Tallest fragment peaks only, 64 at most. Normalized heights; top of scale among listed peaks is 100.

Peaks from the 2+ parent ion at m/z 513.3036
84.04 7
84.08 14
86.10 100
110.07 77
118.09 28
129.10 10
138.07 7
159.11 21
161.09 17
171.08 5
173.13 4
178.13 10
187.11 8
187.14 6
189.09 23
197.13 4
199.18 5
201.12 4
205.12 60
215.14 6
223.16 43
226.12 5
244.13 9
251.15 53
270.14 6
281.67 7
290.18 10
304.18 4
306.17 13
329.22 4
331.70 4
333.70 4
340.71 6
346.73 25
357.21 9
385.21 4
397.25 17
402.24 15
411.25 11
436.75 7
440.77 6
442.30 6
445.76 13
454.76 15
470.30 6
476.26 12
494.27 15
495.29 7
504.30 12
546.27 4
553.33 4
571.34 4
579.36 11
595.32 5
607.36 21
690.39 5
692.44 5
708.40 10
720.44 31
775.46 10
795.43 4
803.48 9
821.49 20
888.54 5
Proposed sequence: HLKDILTSV (secure)
Modified residues: none
Molecular formula: C46H80N12O14
Precursor mass error: +0.9 ppm
Cleavages seen: 7 of 8
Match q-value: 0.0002
Protein match: Transcriptional adapter 1 (TADA1, Q96BN2)
Protein's organism: Homo sapiens
Precursor neutral mass: 1024.593 Da
Stretches of unproven order: K3-D4
Marked peaks: {"imm K-NH3": 84.08, "imm L/I": 86.10, "imm H": 110.07, "y1": 118.09, "int TS-CO": 161.09, "int TS-H2O": 171.08, "y2-H2O": 187.11, "int LT-CO": 187.14, "int TS": 189.09, "int LT-H2O": 197.13, "y2": 205.12, "int LT": 215.14, "a2": 223.16, "int KD": 244.13, "b2": 251.15, "b5 2+": 304.18, "y3": 306.17, "int LKD": 357.21, "b7-H2O 2+": 402.24, "b7 2+": 411.25, "b8-H2O 2+": 445.76, "b8 2+": 454.76, "int LKDI": 470.30, "b4-H2O": 476.26, "b4": 494.27, "parent-H2O 2+": 504.30, "a5": 579.36, "b5": 607.36, "a6": 692.44, "b6": 720.44, "y7": 775.46, "b7-H2O": 803.48, "b7": 821.49, "y8": 888.54}

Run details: Derived from Homo sapiens. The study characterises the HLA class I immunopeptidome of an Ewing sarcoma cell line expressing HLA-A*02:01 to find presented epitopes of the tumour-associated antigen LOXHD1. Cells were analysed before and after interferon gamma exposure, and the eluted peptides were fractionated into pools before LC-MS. Conditions of this sample: run type: fraction series; strain: SK-N-MC expressing HLA-A*02:01; material: cells; health: Ewing sarcoma; treatment: interferon gamma; dose: 100 IU/mL; time: 24 h; extract: HLA class I peptides (bb7.2 immunoprecipitation); fraction: 2. The peptides went into the measurement without being digested by a protease. Instrument and fragmentation method: Orbitrap Fusion, HCD.